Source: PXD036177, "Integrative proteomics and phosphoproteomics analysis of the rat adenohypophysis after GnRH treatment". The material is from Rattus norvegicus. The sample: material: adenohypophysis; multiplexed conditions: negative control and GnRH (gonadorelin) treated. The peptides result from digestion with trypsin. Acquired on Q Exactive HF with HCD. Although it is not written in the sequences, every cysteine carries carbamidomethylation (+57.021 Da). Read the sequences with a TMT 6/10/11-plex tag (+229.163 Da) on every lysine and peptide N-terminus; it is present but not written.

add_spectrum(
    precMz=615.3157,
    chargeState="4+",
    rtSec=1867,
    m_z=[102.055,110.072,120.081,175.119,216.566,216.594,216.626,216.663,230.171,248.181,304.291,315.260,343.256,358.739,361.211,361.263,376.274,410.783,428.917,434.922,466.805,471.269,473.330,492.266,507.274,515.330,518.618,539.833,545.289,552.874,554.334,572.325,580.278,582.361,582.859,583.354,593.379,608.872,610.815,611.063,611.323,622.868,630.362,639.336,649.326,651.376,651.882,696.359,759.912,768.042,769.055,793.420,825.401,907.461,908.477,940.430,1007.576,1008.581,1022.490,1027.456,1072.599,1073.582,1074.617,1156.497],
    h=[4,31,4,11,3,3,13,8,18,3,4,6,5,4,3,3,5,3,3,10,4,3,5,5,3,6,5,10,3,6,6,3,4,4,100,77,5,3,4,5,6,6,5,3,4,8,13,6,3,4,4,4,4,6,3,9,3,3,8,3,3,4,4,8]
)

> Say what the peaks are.
376.27 (y1+), 410.78 (y3++), 539.83 (y5++), 583.35 (y6++), 651.88 (y7++), 434.92 (y7+++), 759.91 (y9++), 545.29 (y10+++), 492.27 (b2+), 639.34 (b3+), 696.36 (b4+), 825.40 (b5+), 940.43 (b6+), 1027.46 (b7+), 1156.50 (b8+), 610.82 (prec-H2O++++), 611.06 (prec-NH3++++), 102.06 (imm(E)), 110.07 (imm(H)), 120.08 (imm(F)), 230.17 (cleaved tag)

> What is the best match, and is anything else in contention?
FDFGEDSEHSEESKK
Confidence: 0.99
Looks chimeric with: KEPFFHGHDNYDQLVR, 4+, precursor 615.83. Ions: 175.12 (y1+), 515.33 (y4+), 630.36 (y5+), 793.42 (y6+), 907.46 (y7+), 1022.49 (y8+)